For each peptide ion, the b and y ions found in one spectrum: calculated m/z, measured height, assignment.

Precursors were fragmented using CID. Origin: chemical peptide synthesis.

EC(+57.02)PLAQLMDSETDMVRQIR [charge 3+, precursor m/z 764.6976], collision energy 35
BEGIN PEAKS
286.685		9 (y4++)
288.203		9 (y2)
290.081		132 (b2)
336.219		3 (y5++)
387.133		59 (b3)
401.739		25 (y6++)
459.253		62 (y7++)
500.217		37 (b4)
509.777		19 (y8++)
571.254		50 (b5)
572.363		136 (y4)
574.298		156 (y9++)
617.814		118 (y10++)
671.431		35 (y5)
675.328		248 (y11++)
699.313		107 (b6)
740.848		479 (y12++)
797.390		999 (y13++)
802.472		36 (y6)
812.397		45 (b7)
861.419		946 (y14++)
896.938		929 (y15++)
917.499		30 (y7)
938.916		26 (b16++)
943.438		29 (b8)
953.480		82 (y16++)
1002.945		736 (b17++)
1018.546		21 (y8)
1058.464		27 (b9)
1082.021		29 (y18++)
1145.497		18 (b10)
1147.589		8 (y9)
1234.621		9 (y10)
1274.539		4 (b11)
1490.614		2 (b13)
END PEAKS

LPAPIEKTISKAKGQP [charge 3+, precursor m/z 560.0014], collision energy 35
BEGIN PEAKS
211.144		102 (b2)
215.126		4 (y4++)
244.129		3 (y2)
282.181		98 (b3)
301.151		9 (y3)
314.692		7 (y6++)
358.208		23 (y7++)
375.231		4 (b7++)
379.234		15 (b4)
414.751		18 (y8++)
425.755		17 (b8++)
429.246		26 (y4)
465.274		40 (y9++)
482.297		24 (b9++)
492.318		22 (b5)
500.283		82 (y5)
529.322		68 (y10++)
589.861		62 (b11++)
593.843		43 (y11++)
621.361		36 (b6)
625.379		24 (b12++)
628.378		39 (y6)
650.385		64 (y12++)
689.427		91 (b13++)
698.912		805 (y13++)
715.410		94 (y7)
717.938		50 (b14++)
734.430		999 (y14++)
749.456		53 (b7)
781.967		788 (b15++)
782.956		740 (y15++)
828.494		18 (y8)
850.503		14 (b8)
929.541		20 (y9)
963.587		14 (b9)
1050.619		8 (b10)
1057.636		7 (y10)
1178.714		1 (b11)
1186.679		2 (y11)
1249.751		1 (b12)
1299.763		1 (y12)
1377.846		1 (b13)
1396.816		1 (y13)
1467.853		1 (y14)
END PEAKS

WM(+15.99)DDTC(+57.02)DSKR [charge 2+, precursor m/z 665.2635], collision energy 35
BEGIN PEAKS
303.214		23 (y2)
333.155		18 (y5++)
334.122		178 (b2)
383.679		15 (y6++)
390.246		363 (y3)
441.193		43 (y7++)
449.149		101 (b3)
498.706		121 (y8++)
505.273		103 (y4)
564.176		287 (b4)
572.224		321 (y9++)
665.224		7 (b5)
665.304		7 (y5)
766.351		598 (y6)
825.254		28 (b6)
881.378		332 (y7)
940.281		188 (b7)
996.405		999 (y8)
1027.313		13 (b8)
1143.441		58 (y9)
1155.408		114 (b9)
END PEAKS

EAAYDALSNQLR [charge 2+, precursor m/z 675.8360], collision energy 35
BEGIN PEAKS
201.087		12 (b2)
272.124		50 (b3)
288.203		98 (y2)
401.233		6 (y7++)
416.262		103 (y3)
435.187		47 (b4)
458.746		4 (y8++)
530.305		325 (y4)
540.278		51 (y9++)
550.214		73 (b5)
575.796		77 (y10++)
611.315		26 (y11++)
617.337		999 (y5)
621.251		117 (b6)
730.421		386 (y6)
734.336		276 (b7)
801.458		301 (y7)
821.368		88 (b8)
916.485		428 (y8)
935.411		27 (b9)
1063.469		75 (b10)
1079.548		175 (y9)
1150.585		61 (y10)
1176.553		144 (b11)
1221.622		11 (y11)
END PEAKS

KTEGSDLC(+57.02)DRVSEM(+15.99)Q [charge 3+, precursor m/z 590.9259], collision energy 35
BEGIN PEAKS
180.100		1 (b3++)
230.150		4 (b2)
252.127		1 (b5++)
294.112		35 (y2)
359.193		6 (b3)
366.182		17 (b7++)
383.182		4 (y6++)
416.214		5 (b4)
423.154		28 (y3)
440.695		19 (y7++)
446.197		36 (b8++)
503.246		21 (b5)
503.711		21 (b9++)
510.186		56 (y4)
520.710		28 (y8++)
577.252		56 (y9++)
581.761		117 (b10++)
609.255		18 (y5)
618.273		37 (b6)
631.296		415 (b11++)
674.812		334 (b12++)
678.282		8 (y11++)
706.793		19 (y12++)
731.357		52 (b7)
739.333		667 (b13++)
765.356		24 (y6)
771.314		11 (y13++)
812.851		999 (b14++)
821.838		45 (y14++)
880.383		20 (y7)
891.388		6 (b8)
1006.415		4 (b9)
1040.414		5 (y8)
1153.498		1 (y9)
1261.584		1 (b11)
1268.525		1 (y10)
1477.659		1 (b13)
END PEAKS

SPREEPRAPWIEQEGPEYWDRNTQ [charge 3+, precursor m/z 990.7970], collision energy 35
BEGIN PEAKS
300.143		2 (b5++)
317.151		1 (y5++)
341.193		21 (b3)
362.167		1 (y3)
410.191		6 (y6++)
426.720		35 (b7++)
462.238		25 (b8++)
470.236		54 (b4)
510.765		7 (b9++)
518.268		205 (y4)
556.244		3 (y8++)
599.278		350 (b5)
603.804		35 (b10++)
604.770		5 (y9++)
633.281		37 (y10++)
633.295		37 (y5)
660.346		52 (b11++)
696.331		14 (b6)
724.868		254 (b12++)
761.831		14 (y12++)
788.897		91 (b13++)
819.374		51 (y6)
826.353		1 (y13++)
852.432		24 (b7)
853.418		467 (b14++)
881.929		33 (b15++)
923.469		30 (b8)
975.935		46 (y15++)
982.438		122 (y7)
994.977		34 (b17++)
1020.522		13 (b9)
1024.461		9 (y16++)
1059.979		7 (y17++)
1076.508		53 (b18++)
1111.480		10 (y8)
1169.548		53 (b19++)
1186.556		999 (y19++)
1206.601		10 (b10)
1208.533		81 (y9)
1227.062		603 (b20++)
1251.078		28 (y20++)
1265.555		229 (y10)
1305.112		9 (b21++)
1315.599		91 (y21++)
1319.686		2 (b11)
1393.650		3 (y22++)
1394.597		41 (y11)
1412.657		3 (b23++)
1448.728		11 (b12)
1522.656		48 (y12)
1651.698		20 (y13)
1705.829		3 (b14)
1764.782		7 (y14)
1950.862		1 (y15)
END PEAKS

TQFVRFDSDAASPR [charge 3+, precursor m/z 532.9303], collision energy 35
BEGIN PEAKS
175.119		9 (y1)
180.106		2 (y3++)
230.114		86 (b2)
251.143		3 (y5++)
272.172		9 (y2)
308.656		3 (y6++)
316.679		3 (b5++)
352.172		4 (y7++)
359.204		44 (y3)
377.182		22 (b3)
390.214		4 (b6++)
409.686		2 (y8++)
430.241		77 (y4)
447.727		19 (b7++)
476.250		20 (b4)
483.220		8 (y9++)
491.243		14 (b8++)
501.278		63 (y5)
548.757		27 (b9++)
610.805		89 (y11++)
616.305		21 (y6)
619.794		33 (b11++)
632.352		5 (b5)
663.310		4 (b12++)
684.339		999 (y12++)
703.337		25 (y7)
711.836		3 (b13++)
748.368		11 (y13++)
779.420		3 (b6)
818.364		4 (y8)
894.447		7 (b7)
965.432		4 (y9)
981.479		4 (b8)
1096.506		3 (b9)
1121.533		1 (y10)
1167.543		1 (b10)
END PEAKS

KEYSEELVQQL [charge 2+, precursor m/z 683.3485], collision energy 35
BEGIN PEAKS
258.145		22 (b2)
260.160		153 (y2)
319.145		6 (b5++)
383.666		4 (b6++)
388.219		292 (y3)
421.208		79 (b3)
440.208		32 (b7++)
487.287		137 (y4)
489.743		71 (b8++)
508.240		45 (b4)
553.772		124 (b9++)
600.372		162 (y5)
617.801		575 (b10++)
637.283		204 (b5)
729.414		68 (y6)
766.325		175 (b6)
858.457		12 (y7)
879.409		293 (b7)
945.489		59 (y8)
978.478		999 (b8)
1106.536		518 (b9)
1108.552		29 (y9)
1234.595		24 (b10)
1237.595		1 (y10)
END PEAKS

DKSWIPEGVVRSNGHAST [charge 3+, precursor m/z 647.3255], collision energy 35
BEGIN PEAKS
207.098		9 (y2)
208.100		5 (y4++)
244.129		117 (b2)
259.124		6 (b4++)
278.135		16 (y3)
315.666		11 (b5++)
331.161		65 (b3)
337.149		7 (y7++)
364.192		10 (b6++)
415.194		39 (y4)
415.199		39 (y8++)
457.224		17 (b8++)
464.733		19 (y9++)
472.215		38 (y5)
514.268		49 (y10++)
517.241		135 (b4)
542.778		107 (y11++)
556.293		41 (b10++)
586.258		37 (y6)
630.325		277 (b5)
634.343		87 (b11++)
655.826		327 (y13++)
673.290		29 (y7)
677.859		21 (b12++)
712.368		229 (y14++)
727.377		35 (b6)
734.881		44 (b13++)
763.392		106 (b14++)
805.408		380 (y15++)
829.391		43 (y8)
831.921		287 (b15++)
848.924		999 (y16++)
856.420		76 (b7)
867.440		144 (b16++)
910.956		167 (b17++)
913.441		24 (b8)
928.460		37 (y9)
1012.510		10 (b9)
1027.528		16 (y10)
1084.549		33 (y11)
1111.578		4 (b10)
1213.592		6 (y12)
1267.679		1 (b11)
1310.645		85 (y13)
1423.729		5 (y14)
1525.776		1 (b14)
END PEAKS

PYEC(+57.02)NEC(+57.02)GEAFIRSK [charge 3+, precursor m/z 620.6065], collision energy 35
BEGIN PEAKS
195.627		6 (y3++)
234.145		52 (y2)
252.169		3 (y4++)
261.123		102 (b2)
325.703		52 (y5++)
361.221		70 (y6++)
390.166		144 (b3)
390.246		144 (y3)
425.743		52 (y7++)
454.253		45 (y8++)
503.330		148 (y4)
534.269		125 (y9++)
550.197		87 (b4)
598.790		183 (y10++)
650.398		182 (y5)
655.812		35 (y11++)
664.240		88 (b5)
721.436		210 (y6)
735.827		338 (y12++)
793.282		82 (b6)
800.348		999 (y13++)
813.837		50 (b13++)
850.478		40 (y7)
857.353		69 (b14++)
881.880		213 (y14++)
907.500		75 (y8)
953.313		49 (b7)
1010.334		56 (b8)
1067.530		38 (y9)
1139.377		43 (b9)
1210.414		15 (b10)
1310.616		2 (y11)
1357.482		12 (b11)
1470.566		1 (b12)
1470.646		1 (y12)
END PEAKS